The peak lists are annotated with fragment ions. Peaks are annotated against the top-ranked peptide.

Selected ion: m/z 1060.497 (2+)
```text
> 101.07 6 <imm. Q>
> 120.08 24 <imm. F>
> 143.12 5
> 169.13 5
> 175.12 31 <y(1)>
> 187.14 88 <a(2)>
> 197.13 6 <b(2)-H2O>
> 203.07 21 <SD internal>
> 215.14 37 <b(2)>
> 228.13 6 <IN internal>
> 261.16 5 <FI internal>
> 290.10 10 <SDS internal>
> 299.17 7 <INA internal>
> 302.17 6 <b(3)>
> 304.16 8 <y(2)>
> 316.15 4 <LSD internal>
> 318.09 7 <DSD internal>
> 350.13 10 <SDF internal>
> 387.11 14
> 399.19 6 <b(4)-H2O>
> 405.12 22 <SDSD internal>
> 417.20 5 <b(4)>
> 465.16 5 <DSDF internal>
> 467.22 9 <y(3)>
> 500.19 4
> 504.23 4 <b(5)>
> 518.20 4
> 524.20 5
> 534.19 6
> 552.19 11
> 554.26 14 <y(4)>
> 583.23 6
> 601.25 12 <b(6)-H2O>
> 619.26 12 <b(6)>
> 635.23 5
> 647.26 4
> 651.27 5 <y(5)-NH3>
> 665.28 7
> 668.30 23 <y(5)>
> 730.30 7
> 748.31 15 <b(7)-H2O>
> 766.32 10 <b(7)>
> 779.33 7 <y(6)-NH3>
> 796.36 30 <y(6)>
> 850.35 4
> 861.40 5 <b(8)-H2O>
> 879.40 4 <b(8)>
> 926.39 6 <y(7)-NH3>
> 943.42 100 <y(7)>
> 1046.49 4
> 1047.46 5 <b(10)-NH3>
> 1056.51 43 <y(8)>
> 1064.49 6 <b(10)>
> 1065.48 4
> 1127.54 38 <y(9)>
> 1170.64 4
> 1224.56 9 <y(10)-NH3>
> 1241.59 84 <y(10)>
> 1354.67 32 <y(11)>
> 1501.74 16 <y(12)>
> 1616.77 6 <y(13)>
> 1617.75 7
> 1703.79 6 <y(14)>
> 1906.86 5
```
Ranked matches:
  TLSDSDFINAIFQNSYER, very strong, 99%
Monoisotopic mass: 2118.9858 Da; Intensity explained: 88%; Backbone bonds with an ion: 16 of 17; Precursor neutral mass: 2118.979 Da

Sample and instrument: The sample was digested using trypsin. Instrument: Q Exactive HF (fragmentation by HCD).